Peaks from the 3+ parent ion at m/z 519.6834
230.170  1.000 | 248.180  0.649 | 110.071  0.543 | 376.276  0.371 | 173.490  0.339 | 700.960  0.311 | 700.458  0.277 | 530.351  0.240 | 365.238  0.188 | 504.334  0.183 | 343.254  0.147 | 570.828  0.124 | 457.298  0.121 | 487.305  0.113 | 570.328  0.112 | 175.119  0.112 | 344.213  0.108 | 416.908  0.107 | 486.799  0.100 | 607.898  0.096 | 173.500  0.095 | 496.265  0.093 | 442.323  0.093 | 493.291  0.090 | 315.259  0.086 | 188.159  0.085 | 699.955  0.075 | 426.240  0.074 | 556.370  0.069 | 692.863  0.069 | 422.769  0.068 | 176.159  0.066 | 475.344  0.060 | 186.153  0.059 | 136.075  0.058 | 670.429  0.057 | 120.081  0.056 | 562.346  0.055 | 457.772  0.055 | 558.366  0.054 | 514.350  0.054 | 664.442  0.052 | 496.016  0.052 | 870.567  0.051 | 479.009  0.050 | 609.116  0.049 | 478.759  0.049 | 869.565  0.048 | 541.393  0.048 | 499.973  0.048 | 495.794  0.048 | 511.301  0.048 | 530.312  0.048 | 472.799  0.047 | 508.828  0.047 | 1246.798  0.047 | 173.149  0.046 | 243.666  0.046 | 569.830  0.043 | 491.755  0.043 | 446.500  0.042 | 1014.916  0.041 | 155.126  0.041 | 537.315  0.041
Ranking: {"[+229.1629]-IVVEK[+229.1629]PGK[+229.1629]": "confident, 99%"}
Formula: C64[13C]12H132N13[15N]3O17
Calculated mass: 1556.0270 Da
Precursor error: +0.9 ppm
Intensity explained: 29%
Backbone bonds with an ion: 6 of 7
Precursor neutral mass: 1556.028 Da
Stretches of unproven order: P6-G7
Peaks accounted for: 230.17 intact tag, 315.26 a1, 343.25 b1, 376.28 y1, 442.32 b2, 508.83 y5 2+, 514.35 b5 2+, 530.35 y3, 541.39 b3, 558.37 y6 2+, 607.90 y7 2+, 670.43 b4

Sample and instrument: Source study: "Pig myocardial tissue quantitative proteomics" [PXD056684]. Origin (species): Sus scrofa domesticus. Proteolytic enzyme: trypsin. Note that the data were acquired on Orbitrap Fusion with HCD fragmentation.